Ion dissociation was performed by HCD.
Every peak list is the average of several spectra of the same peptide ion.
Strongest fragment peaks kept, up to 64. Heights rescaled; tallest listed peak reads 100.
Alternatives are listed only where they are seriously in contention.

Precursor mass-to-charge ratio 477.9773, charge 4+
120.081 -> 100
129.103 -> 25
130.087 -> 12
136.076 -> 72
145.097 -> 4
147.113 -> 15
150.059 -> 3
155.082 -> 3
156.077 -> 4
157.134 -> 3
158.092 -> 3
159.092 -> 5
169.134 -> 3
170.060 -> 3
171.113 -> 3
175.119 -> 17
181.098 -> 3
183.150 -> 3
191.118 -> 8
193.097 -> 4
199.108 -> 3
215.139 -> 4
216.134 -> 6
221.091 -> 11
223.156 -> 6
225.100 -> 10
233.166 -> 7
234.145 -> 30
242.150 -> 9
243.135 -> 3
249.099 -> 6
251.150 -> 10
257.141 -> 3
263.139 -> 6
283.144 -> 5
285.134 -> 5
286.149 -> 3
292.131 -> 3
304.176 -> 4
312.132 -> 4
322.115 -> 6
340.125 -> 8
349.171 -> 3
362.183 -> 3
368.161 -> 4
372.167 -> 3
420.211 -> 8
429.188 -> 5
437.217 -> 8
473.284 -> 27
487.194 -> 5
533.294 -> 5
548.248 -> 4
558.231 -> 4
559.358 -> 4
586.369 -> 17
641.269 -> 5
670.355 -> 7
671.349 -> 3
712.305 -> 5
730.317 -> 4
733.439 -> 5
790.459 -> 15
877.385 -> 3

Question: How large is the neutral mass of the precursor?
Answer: 1907.880 Da. Working: subtract the proton mass 1.00728 from the m/z, then multiply by 4.

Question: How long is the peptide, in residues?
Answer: 17 residues.

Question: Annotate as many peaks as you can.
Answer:
y1: 147.113
y2: 234.145
y3: 349.171
y4: 420.211
y5: 533.294
y6: 670.355
b5: 558.231
b7: 730.317
y1-H2O: 129.103
y1-NH3: 130.087
y2-H2O: 216.134
b7-H2O: 712.305
int HL-CO: 223.156
int SH: 225.100
int HL: 251.150
int HF-CO: 257.141
int HF: 285.134
int YQ: 292.131
int N[+0.9840]SH-H2O: 322.115
int N[+0.9840]SH: 340.125
int SHF: 372.167
int YQH: 429.188
int HLAD: 437.217
int N[+0.9840]SHF: 487.194
imm. F: 120.081
imm. Y: 136.076
y6 isotope: 671.349

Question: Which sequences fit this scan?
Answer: {"AN[+0.9840]SHFATAFYQHLADSK": 0.99}

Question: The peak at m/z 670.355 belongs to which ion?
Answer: The annotation at m/z 670.355 is y6, which stands for the last 6 residues (HLADSK), charge 1+.

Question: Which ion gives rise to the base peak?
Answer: That peak, m/z 120.081, is imm. F: the immonium ion of phenylalanine.

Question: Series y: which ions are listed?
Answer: y1, y2, y3, y4, y5 and y6.

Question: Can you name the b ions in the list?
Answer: b5 and b7.